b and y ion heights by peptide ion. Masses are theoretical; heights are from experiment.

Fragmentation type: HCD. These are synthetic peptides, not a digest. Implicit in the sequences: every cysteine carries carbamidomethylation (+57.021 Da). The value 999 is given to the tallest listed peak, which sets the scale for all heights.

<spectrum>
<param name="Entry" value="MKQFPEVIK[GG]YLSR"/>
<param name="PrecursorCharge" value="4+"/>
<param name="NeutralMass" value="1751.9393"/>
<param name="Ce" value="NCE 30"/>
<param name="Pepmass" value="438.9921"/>
<mz_values>175.119 260.143 262.151 268.138 269.653 316.665 375.235 381.186 388.201 390.722 430.720 447.264 487.262 496.798 535.270 538.298 608.331 609.846 632.323 761.365 780.436 860.433 893.520 973.518 992.589 1121.631</mz_values>
<intensity_values>130 80 539 10 20 30 589 40 120 140 30 250 20 50 250 999 20 80 10 140 390 100 140 20 50 20</intensity_values>
<assignment>"y1" "b2" "y2" "b4²⁺" "y4²⁺" "b5²⁺" "y3" "b6²⁺" "b3" "y5²⁺" "b7²⁺" "y6²⁺" "b8²⁺" "y7²⁺" "b4" "y4" "b9²⁺" "y9²⁺" "b5" "b6" "y5" "b7" "y6" "b8" "y7" "y8"</assignment>
</spectrum>

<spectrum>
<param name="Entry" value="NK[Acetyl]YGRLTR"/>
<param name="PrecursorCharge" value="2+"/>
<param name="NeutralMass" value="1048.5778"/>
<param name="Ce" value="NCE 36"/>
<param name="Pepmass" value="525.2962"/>
<mz_values>175.119 276.167 285.156 383.222 389.251 448.219 468.275 602.373 661.342 765.437 774.426 875.473</mz_values>
<intensity_values>859 160 999 140 170 130 160 40 110 140 60 230</intensity_values>
<assignment>"y1" "y2" "b2" "y6²⁺" "y3" "b3" "y7²⁺" "y5" "b5" "y6" "b6" "b7"</assignment>
</spectrum>

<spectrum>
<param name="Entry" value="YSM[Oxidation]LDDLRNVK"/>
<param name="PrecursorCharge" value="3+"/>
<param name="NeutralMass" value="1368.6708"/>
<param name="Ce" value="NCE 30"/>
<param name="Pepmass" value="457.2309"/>
<mz_values>147.113 246.181 251.103 315.208 360.224 372.722 398.138 430.235 486.777 516.325 560.295 603.811 629.409 744.436 859.463 972.547</mz_values>
<intensity_values>460 60 140 819 30 100 40 140 350 50 400 999 150 130 200 190</intensity_values>
<assignment>"y1" "y2" "b2" "y5²⁺" "y3" "y6²⁺" "b3" "y7²⁺" "y8²⁺" "y4" "y9²⁺" "y10²⁺" "y5" "y6" "y7" "y8"</assignment>
</spectrum>

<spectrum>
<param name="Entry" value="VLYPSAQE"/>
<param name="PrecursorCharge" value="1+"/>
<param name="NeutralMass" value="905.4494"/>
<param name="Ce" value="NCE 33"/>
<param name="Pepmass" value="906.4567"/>
<mz_values>213.160 276.119 347.156 376.223 434.188 531.241 631.345 694.304</mz_values>
<intensity_values>190 170 100 40 50 999 30 200</intensity_values>
<assignment>"b2" "y2" "y3" "b3" "y4" "y5" "b6" "y6"</assignment>
</spectrum>

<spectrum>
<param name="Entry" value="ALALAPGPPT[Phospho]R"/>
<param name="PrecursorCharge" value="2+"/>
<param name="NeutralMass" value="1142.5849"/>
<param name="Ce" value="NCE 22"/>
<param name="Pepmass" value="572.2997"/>
<mz_values>185.128 256.166 352.660 369.250 388.179 440.287 444.721 480.239 550.238 594.361 704.313 775.350 888.434 959.471</mz_values>
<intensity_values>80 200 90 170 40 420 20 40 30 10 999 190 60 80</intensity_values>
<assignment>"b2" "b3" "y6²⁺" "b4" "y7²⁺" "b5" "y8²⁺" "y9²⁺" "y4" "b7" "y6" "y7" "y8" "y9"</assignment>
</spectrum>

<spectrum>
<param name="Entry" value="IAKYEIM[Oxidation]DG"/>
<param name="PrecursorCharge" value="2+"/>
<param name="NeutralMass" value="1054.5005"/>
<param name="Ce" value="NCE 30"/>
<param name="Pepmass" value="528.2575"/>
<mz_values>185.128 191.066 313.223 338.102 359.710 433.228 451.186 476.287 490.742 580.228 605.329 718.413 743.292 865.449 871.387 942.424</mz_values>
<intensity_values>539 999 100 669 90 150 200 200 140 20 519 649 60 310 699 779</intensity_values>
<assignment>"b2" "y2" "b3" "y3" "b6²⁺" "b7²⁺" "y4" "b4" "b8²⁺" "y5" "b5" "b6" "y6" "b7" "y7" "y8"</assignment>
</spectrum>

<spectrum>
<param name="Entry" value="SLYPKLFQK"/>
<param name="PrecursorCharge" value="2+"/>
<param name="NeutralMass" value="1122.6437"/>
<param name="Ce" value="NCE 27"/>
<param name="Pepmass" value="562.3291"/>
<mz_values>147.113 201.123 364.187 380.739 422.240 462.271 535.324 663.419 760.472 849.487 923.535 977.545</mz_values>
<intensity_values>97 419 161 161 32 774 32 32 999 32 290 32</intensity_values>
<assignment>"y1" "b2" "b3" "y6²⁺" "y3" "y7²⁺" "y4" "y5" "y6" "b7" "y7" "b8"</assignment>
</spectrum>

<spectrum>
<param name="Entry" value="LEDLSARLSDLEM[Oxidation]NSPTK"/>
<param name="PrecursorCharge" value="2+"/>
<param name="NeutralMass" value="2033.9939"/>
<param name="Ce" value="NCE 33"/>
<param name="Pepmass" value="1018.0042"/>
<mz_values>147.113 243.134 248.160 345.213 358.161 432.245 471.245 546.288 629.314 671.846 693.324 785.415 839.427 845.901 896.941 898.499 935.450 985.531 1100.558 1137.509 1213.642 1342.685</mz_values>
<intensity_values>190 100 160 999 240 350 40 100 150 50 100 130 290 40 50 40 180 170 719 50 160 330</intensity_values>
<assignment>"y1" "b2" "y2" "y3" "b3" "y4" "b4" "y5" "b6" "b12²⁺" "y6" "b7" "y15²⁺" "b15²⁺" "y16²⁺" "b8" "y8" "b9" "b10" "y10" "b11" "b12"</assignment>
</spectrum>

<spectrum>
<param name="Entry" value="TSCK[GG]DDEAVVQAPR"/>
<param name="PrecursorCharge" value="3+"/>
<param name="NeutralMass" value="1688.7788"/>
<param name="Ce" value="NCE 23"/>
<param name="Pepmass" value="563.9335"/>
<mz_values>175.119 189.087 236.137 272.172 285.672 335.206 343.209 370.724 411.158 471.267 475.680 511.198 560.732 570.336 591.255 610.267 669.404 671.341 674.296 706.282 709.814 740.441 751.357 794.873 821.309 950.352 1021.389 1120.458 1219.526</mz_values>
<intensity_values>10 80 50 90 260 80 270 30 20 779 90 300 330 999 20 90 320 30 30 30 20 110 130 30 40 80 410 250 30</intensity_values>
<assignment>"y1" "b2" "y4²⁺" "y2" "y5²⁺" "y6²⁺" "y3" "y7²⁺" "b6²⁺" "y4" "b7²⁺" "b8²⁺" "b9²⁺" "y5" "b4" "b10²⁺" "y6" "y11²⁺" "b11²⁺" "b5" "b12²⁺" "y7" "y12²⁺" "y13²⁺" "b6" "b7" "b8" "b9" "b10"</assignment>
</spectrum>

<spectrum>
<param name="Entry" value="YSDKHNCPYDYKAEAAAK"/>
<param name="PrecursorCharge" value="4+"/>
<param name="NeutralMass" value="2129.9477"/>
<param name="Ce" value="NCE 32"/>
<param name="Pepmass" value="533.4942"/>
<mz_values>147.113 218.150 251.103 280.656 289.187 316.145 344.703 360.224 366.130 373.167 409.540 426.235 453.182 483.748 489.267 501.709 546.584 548.237 560.304 565.280 583.240 589.282 591.251 613.806 614.930 627.625 631.283 638.609 640.754 656.635 688.399 693.822 722.285 745.326 750.843 819.372 821.851 851.462 905.357 957.410 966.489 1002.410 1129.552 1226.605 1280.500</mz_values>
<intensity_values>300 190 130 30 70 30 180 220 20 70 30 929 180 70 190 100 130 20 999 100 70 180 30 480 20 230 40 30 699 849 220 100 100 80 90 180 40 110 110 20 130 20 50 40 30</intensity_values>
<assignment>"y1" "y2" "b2" "y6²⁺" "y3" "b5²⁺" "y7²⁺" "y4" "b3" "b6²⁺" "y11³⁺" "y8²⁺" "b7²⁺" "y9²⁺" "y5" "b8²⁺" "y14³⁺" "b13³⁺" "y6" "y10²⁺" "b9²⁺" "y15³⁺" "b14³⁺" "y11²⁺" "b15³⁺" "y16³⁺" "b5" "b16³⁺" "b10²⁺" "y17³⁺" "y7" "y12²⁺" "b11²⁺" "b6" "y13²⁺" "y14²⁺" "b13²⁺" "y8" "b7" "b16²⁺" "y9" "b8" "y10" "y11" "b10"</assignment>
</spectrum>

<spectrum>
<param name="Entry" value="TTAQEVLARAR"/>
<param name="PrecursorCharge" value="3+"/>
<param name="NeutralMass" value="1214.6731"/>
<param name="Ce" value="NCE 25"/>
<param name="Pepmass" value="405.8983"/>
<mz_values>203.103 343.227 407.748 471.778 507.296 557.820</mz_values>
<intensity_values>80 30 70 210 999 240</intensity_values>
<assignment>"b2" "y6²⁺" "y7²⁺" "y8²⁺" "y9²⁺" "y10²⁺"</assignment>
</spectrum>